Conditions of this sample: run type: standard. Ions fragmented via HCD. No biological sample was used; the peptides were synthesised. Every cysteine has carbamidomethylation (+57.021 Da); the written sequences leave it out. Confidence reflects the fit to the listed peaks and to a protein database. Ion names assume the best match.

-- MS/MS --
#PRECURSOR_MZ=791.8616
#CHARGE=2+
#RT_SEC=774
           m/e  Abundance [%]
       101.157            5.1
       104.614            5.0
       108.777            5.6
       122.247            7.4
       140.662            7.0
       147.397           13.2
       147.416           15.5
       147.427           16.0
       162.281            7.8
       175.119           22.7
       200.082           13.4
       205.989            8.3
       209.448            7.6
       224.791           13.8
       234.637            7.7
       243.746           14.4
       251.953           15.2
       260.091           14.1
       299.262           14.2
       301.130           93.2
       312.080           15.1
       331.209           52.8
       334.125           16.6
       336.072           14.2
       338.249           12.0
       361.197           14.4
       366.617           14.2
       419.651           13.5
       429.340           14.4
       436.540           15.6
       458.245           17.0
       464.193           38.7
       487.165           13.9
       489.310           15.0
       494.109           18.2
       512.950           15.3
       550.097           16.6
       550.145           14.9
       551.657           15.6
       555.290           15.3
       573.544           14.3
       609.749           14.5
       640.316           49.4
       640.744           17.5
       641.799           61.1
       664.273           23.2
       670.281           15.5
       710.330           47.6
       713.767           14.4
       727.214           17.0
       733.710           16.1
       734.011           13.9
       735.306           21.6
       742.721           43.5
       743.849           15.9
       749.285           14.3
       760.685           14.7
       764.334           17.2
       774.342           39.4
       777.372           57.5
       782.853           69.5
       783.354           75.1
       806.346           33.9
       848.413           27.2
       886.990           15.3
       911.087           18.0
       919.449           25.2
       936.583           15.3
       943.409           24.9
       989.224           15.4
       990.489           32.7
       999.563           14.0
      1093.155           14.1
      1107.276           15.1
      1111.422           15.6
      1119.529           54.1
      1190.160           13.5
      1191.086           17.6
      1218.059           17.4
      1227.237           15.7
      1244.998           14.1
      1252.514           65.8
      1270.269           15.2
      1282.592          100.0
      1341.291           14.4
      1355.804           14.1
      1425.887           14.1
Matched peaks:
  175.119 y1
  331.209 y3
  640.316 y6
  777.372 y7
  848.413 y8
  919.449 y9
  990.489 y10
  1119.529 y11
  1282.592 y12
  641.799 y12 2+
  710.330 y13 2+
  301.130 b2
  464.193 b3
  664.273 b5
  735.306 b6
  806.346 b7
  943.409 b8
  1252.514 b11
  782.853 precursor-H2O 2+
  783.354 precursor-NH3 2+
Peptide call: YHYEAAAHGHDGVR
Assignment confidence: very strong, 99%
Other possibilities: none
PTMs: none
Elemental formula: C69H95N23O21
Theoretical neutral mass: 1581.7073 Da
Error: +0.9 ppm
Bond coverage: 10 of 13
Neutral mass: 1581.709 Da
Stretches of unproven order: G9-D11, G12-V13